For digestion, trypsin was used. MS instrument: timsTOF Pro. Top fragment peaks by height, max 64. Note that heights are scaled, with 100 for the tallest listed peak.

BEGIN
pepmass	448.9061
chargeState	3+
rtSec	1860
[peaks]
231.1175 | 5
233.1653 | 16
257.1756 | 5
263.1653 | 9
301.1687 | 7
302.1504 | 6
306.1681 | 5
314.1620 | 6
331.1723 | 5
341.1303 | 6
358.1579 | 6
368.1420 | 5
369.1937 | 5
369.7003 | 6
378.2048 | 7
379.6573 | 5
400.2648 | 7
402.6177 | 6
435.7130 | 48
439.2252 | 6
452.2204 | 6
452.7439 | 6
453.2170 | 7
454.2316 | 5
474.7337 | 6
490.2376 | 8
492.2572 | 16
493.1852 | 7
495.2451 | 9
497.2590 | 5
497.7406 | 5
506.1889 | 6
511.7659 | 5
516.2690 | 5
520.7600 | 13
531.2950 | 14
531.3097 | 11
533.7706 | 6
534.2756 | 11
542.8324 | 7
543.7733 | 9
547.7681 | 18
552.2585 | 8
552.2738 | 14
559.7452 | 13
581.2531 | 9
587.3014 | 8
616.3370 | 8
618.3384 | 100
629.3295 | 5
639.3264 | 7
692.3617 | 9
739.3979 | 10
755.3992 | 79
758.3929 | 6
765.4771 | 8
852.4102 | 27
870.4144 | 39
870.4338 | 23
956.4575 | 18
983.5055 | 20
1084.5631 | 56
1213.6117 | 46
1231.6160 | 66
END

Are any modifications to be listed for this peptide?
Nope.

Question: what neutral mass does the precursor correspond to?
1343.696 Da, calculated as (m/z − 1.00728) × 3.

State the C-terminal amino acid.
Lysine [K].

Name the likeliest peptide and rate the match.
IFTLDHSMRPK
Confidence in the match: almost certain

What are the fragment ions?
a2 233.1653
y6-H2O 2+ 369.1937
y6 2+ 378.2048
y3 400.2648
y7 2+ 435.7130
y8 2+ 492.2572
y4 531.3097
y9-H2O 2+ 533.7706
y9-NH3 2+ 534.2756
y5 618.3384
y6 755.3992
y7-H2O 852.4102
y7 870.4338
y8 983.5055
y9 1084.5631
y10-H2O 1213.6117
y10 1231.6160

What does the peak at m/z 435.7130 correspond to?
The ion at m/z 435.7130 is y7 2+, corresponding to the last 7 residues (DHSMRPK), charge 2+.

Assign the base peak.
At m/z 618.3384: y5, corresponding to the last 5 residues (SMRPK), charge 1+.

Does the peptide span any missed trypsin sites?
Zero.

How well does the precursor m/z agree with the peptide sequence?
Theoretical m/z 448.9079; mass error -4.1 ppm.